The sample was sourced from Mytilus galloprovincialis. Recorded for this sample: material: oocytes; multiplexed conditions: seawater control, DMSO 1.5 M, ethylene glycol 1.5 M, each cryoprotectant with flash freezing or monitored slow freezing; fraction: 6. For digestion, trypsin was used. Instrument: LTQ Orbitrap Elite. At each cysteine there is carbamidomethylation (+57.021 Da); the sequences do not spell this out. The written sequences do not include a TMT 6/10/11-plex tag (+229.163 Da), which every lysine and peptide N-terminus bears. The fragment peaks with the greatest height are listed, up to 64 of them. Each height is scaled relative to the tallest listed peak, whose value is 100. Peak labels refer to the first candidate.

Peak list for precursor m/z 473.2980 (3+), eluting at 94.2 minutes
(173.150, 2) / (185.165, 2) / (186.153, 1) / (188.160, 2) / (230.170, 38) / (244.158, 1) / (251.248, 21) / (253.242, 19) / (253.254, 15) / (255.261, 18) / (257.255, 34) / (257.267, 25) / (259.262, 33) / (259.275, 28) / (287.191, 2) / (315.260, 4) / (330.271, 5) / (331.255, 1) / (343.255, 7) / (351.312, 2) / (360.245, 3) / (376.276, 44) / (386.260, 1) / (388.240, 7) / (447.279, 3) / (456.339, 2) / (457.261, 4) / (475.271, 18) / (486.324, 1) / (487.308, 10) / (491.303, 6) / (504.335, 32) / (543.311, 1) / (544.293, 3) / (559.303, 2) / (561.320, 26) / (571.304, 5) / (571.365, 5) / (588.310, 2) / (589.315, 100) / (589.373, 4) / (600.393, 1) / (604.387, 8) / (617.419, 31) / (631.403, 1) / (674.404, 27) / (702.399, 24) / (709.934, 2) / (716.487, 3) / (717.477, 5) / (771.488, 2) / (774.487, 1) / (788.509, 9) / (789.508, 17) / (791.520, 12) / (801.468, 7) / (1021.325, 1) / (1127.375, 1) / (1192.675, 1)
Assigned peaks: b4 = 589.315 | y1 = 376.276 | whole tag = 230.170 | y2 = 504.335 | y3 = 617.419 | a5 = 674.404 | a4 = 561.320 | b5 = 702.399 | b3 = 475.271 | y2-NH3 = 487.308 | b6 = 801.468 | b2 = 388.240 | b4-H2O = 571.304 | b3-H2O = 457.261 | a3 = 447.279 | y4 = 716.487 | a2 = 360.245 | b1 = 287.191 | y2-NH3(2+) = 244.158 | y3-NH3 = 600.393 | y2-H2O = 486.324
ID: GTSNIVLQK - 99%
Modified residues: only the fixed ones; Formula: C57[13C]8H114N14[15N]2O18; Share of listed intensity explained: 56%; Protein: Vitellogenin domain-containing protein (MGAL_10B076141, A0A8B6HLJ4); Organism: Mytilus galloprovincialis